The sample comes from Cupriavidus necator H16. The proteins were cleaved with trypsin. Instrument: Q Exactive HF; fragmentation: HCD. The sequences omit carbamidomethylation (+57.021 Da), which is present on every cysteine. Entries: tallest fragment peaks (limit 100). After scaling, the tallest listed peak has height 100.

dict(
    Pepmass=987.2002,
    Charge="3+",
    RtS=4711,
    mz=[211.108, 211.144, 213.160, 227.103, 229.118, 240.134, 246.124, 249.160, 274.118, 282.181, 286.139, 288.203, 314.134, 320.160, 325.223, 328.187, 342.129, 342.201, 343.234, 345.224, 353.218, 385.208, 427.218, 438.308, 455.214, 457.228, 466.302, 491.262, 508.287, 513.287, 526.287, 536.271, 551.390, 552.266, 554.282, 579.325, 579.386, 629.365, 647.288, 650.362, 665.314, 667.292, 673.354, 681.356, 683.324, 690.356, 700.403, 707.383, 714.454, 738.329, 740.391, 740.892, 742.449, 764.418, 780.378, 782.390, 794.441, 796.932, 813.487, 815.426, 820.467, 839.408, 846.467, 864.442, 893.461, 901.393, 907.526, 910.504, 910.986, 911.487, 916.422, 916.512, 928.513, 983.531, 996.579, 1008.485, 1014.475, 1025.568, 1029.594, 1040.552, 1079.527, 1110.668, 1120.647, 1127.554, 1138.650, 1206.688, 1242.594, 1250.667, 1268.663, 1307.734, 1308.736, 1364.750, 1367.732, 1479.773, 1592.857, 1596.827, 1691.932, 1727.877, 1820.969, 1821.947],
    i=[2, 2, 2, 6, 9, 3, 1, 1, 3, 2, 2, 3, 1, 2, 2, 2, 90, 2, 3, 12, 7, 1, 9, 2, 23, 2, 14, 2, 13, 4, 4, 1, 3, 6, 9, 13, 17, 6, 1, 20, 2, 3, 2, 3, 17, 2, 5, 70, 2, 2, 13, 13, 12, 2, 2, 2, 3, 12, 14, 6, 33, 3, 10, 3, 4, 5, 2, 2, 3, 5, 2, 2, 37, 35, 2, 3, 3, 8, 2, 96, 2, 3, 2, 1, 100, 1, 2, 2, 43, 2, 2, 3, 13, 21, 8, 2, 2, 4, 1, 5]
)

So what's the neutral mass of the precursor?
From (m/z − 1.00728) × 3 we get 2958.579 Da.

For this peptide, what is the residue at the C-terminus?
Arginine (R)

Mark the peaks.
288.203 y2 +IR; 345.224 y3 +G; 508.287 y4 +Y; 579.325 y5 +A; 650.362 y6 +A; 707.383 y7 +G; 820.467 y8 +I; 983.531 y9 +Y; 1040.552 y10 +G; 1268.663 y12 +EV; 1367.732 y13 +V; 1821.947 y17; 211.144 b2 +LP; 282.181 b3 +A; 353.218 b4 +A; 466.302 b5 +L; 579.386 b6 +L; 742.449 b7 +Y; 813.487 b8 +A; 928.513 b9 +D; 1025.568 b10 +P; 1138.650 b11 +L; 1364.750 b13 +PE; 1479.773 b14 +D; 1592.857 b15 +L; 1691.932 b16 +V; 1820.969 b17 +E; 491.262 y4-NH3; 690.356 y7-NH3; 910.504 b9-H2O; 1120.647 b11-H2O; 325.223 a4; 438.308 a5; 551.390 a6; 714.454 a7; 213.160 int. LV; 227.103 int. PE; 229.118 int. DL; 240.134 int. PAA; 286.139 int. EVG; 320.160 int. VGY; 328.187 int. DLV; 342.129 int. PED; 342.201 int. LVE; 385.208 int. VEVG; 455.214 int. LPED; 457.228 int. EDLV; 552.266 int. PLPED; 554.282 int. PEDLV; 629.365 int. PAALLY; 683.324 int. PEDLVE

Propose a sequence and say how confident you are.
#1 LPAALLYADPLPEDLVEVGYIGAAYGIR (very likely, 85%)
#2 PLAALLYADPLPEDLVEVGYIGAAYGIR (long shot, 15%)
Two adjacent residues could be the other way round.

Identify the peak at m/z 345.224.
m/z 345.224: y3, the last 3 residues (GIR), charge 1+.

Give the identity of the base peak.
m/z 1138.650 represents b11, namely the first 11 residues (LPAALLYADPL), charge 1+.